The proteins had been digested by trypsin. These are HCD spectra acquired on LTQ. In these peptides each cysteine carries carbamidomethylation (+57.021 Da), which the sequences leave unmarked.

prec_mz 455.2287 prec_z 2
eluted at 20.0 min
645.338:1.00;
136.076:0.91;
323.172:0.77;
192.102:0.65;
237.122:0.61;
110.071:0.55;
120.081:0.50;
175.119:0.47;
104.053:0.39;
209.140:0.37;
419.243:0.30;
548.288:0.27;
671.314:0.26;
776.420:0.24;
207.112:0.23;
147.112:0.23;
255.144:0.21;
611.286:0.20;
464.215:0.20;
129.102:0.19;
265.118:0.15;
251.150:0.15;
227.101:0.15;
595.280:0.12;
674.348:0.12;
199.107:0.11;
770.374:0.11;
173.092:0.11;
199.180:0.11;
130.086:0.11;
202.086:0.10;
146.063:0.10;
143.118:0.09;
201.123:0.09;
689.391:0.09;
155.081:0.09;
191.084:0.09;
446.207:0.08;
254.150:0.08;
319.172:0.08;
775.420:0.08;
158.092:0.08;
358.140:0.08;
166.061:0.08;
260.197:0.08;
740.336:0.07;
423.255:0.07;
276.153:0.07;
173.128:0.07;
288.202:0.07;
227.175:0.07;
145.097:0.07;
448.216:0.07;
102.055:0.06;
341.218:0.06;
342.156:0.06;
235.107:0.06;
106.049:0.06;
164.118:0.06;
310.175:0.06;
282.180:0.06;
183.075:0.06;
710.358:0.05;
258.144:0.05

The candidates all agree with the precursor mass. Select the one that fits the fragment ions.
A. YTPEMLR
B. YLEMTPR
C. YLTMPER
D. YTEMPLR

A.

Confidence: firm
Assignments: 102.055 = immonium E, 104.053 = immonium M, 136.076 = immonium Y, 158.092 = y1-NH3+, 175.119 = y1+, 199.107 = int(TP), 227.101 = int(PE), 237.122 = a2+, 265.118 = b2+, 288.202 = y2+, 323.172 = y5++, 358.140 = int(PEM), 419.243 = y3+, 548.288 = y4+, 645.338 = y5+